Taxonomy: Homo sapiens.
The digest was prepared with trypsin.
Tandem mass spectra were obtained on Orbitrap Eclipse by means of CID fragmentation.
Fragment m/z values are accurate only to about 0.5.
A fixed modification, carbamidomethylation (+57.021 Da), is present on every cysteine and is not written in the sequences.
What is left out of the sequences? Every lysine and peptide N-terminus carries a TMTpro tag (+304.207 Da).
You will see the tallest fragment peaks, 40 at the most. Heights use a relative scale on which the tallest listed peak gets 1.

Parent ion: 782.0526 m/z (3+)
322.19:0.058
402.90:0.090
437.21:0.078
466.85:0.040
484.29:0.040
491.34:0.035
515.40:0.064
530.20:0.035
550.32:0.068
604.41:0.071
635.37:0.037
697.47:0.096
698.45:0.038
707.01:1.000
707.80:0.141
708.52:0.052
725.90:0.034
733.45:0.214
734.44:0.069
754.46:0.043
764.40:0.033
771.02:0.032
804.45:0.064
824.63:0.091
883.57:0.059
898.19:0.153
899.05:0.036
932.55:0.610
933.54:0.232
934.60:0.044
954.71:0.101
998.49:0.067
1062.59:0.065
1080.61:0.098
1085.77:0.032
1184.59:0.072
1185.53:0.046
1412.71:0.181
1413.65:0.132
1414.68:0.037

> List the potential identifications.
WLEAQPMGEDWFLDFR
Estimated confidence: secure

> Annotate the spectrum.
322.19 y2 | 437.21 y3 | 550.32 y4 | 697.47 y5 | 883.57 y6 | 998.49 y7 | 1184.59 y9 | 1412.71 y11 | 707.01 y11 2+ | 771.02 y12 2+ | 491.34 b1 | 604.41 b2 | 733.45 b3 | 804.45 b4 | 402.90 b4 2+ | 932.55 b5 | 824.63 b11 2+ | 898.19 b12 2+ | 954.71 b13 2+ | 1085.77 b15 2+ | 698.45 y5 isotope | 734.44 b3 isotope | 933.54 b5 isotope | 1185.53 y9 isotope | 1413.65 y11 isotope

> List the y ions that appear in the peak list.
y2, y3, y4, y5, y6, y7, y9, y11 and y12.

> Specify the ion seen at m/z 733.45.
m/z 733.45 is assigned as b3, that is, the first 3 residues (WLE), charge 1+.

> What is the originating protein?
Rhodopsin kinase GRK1 (GRK1, Q15835), residues 179 to 194.

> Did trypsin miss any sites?
None present.